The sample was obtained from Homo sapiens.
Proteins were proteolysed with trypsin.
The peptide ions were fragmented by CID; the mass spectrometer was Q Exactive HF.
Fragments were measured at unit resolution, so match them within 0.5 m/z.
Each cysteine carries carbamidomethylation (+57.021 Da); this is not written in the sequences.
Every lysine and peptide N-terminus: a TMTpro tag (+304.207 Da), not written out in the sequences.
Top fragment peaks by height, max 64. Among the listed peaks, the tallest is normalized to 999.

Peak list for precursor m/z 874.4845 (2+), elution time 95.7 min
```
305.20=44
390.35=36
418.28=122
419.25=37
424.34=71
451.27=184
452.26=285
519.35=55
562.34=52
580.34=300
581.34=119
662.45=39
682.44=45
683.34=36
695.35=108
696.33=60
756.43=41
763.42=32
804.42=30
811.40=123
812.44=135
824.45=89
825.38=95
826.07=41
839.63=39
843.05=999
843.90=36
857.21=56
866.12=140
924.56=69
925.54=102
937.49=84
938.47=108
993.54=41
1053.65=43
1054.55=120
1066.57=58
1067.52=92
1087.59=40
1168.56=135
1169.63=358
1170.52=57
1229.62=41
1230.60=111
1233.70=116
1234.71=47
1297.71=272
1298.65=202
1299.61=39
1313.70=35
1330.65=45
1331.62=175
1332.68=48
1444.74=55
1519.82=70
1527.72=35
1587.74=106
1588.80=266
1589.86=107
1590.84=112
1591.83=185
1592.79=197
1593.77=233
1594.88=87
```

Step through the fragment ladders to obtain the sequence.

Charge 2+ and m/z 874.4845 put the neutral mass of the precursor at 1746.954 Da.

y series, read from the C-terminus, beginning at water plus a proton (19.018):
y1 451.27: +432.25 = K(+304.21)
y2 580.34: +129.07 = E
y3 695.35: +115.01 = D
y4 824.45: +129.10 = E
y5 937.49: +113.04 = L/I
y6 1066.57: +129.08 = E
y7 1229.62: +163.05 = Y
y8 1330.65: +101.03 = T
What is left from the last y ion to MH+: 417.31 = L/I with the terminal +304.21

Take a proton (1.007) as the start and read the b series from the N-terminus:
b1 418.28: +417.27 = L/I with the terminal +304.21
b2 519.35: +101.07 = T
b3 682.44: +163.09 = Y
b4 811.40: +128.96 = E
b5 924.56: +113.16 = L/I
b6 1053.65: +129.09 = E
b7 1168.56: +114.91 = D
b8 1297.71: +129.15 = E
From the final b ion to the full peptide (MH+, water subtracted): 432.24 = K(+304.21)

The matching sequence is LTYEIEDEK, which has a calculated mass of 1746.954 Da. The ladders do not distinguish L from I.

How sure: 0.99
Annotation:
y(2)	580.34
b(8)	1297.71
b(8) isotope	1298.65
y(1)	451.27
b(7)	1168.56
b(4)	811.40
b(1)	418.28
y(2) isotope	581.34
y(3)	695.35
y(4)	824.45
y(5)	937.49
b(5)	924.56
y(3) isotope	696.33
y(6)	1066.57
b(2)	519.35
y(2)-H2O	562.34
b(3)	682.44
y(8)	1330.65
b(6)	1053.65
y(7)	1229.62
b(1) isotope	419.25
a(1)	390.35
y(8)-NH3	1313.70